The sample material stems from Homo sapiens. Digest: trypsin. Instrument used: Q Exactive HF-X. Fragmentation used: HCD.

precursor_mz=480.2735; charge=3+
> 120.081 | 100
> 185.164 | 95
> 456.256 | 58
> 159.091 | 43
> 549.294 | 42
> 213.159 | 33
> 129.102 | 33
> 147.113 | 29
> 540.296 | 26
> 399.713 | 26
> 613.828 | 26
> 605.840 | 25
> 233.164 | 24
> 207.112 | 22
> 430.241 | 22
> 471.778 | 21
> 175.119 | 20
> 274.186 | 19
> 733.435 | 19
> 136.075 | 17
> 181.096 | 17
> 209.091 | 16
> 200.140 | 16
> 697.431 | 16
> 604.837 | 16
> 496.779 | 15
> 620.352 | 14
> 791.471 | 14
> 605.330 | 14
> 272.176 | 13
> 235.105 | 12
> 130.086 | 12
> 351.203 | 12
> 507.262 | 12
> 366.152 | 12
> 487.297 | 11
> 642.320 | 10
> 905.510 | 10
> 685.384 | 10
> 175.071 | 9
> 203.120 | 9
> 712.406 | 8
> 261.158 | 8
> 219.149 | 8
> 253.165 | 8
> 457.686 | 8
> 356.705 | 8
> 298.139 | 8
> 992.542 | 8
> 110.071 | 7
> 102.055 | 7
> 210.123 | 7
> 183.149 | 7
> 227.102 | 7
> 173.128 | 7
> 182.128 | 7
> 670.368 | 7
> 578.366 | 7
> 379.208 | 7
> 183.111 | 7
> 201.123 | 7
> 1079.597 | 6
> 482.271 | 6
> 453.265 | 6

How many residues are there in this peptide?
14 amino acid residues.

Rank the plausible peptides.
VLFSSNGGVVKGFK - 0.99

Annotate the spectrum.
120.081: immonium F; 129.102: y1-H2O; 130.086: y1-NH3; 147.113: y1; 185.164: a2; 213.159: b2; 351.203: y3; 453.265: y9^2+; 496.779: y10^2+; 540.296: y11^2+; 578.366: y5; 604.837: y12-H2O^2+; 613.828: y12^2+; 670.368: y13^2+; 791.471: y8; 905.510: y9; 992.542: y10; 1079.597: y11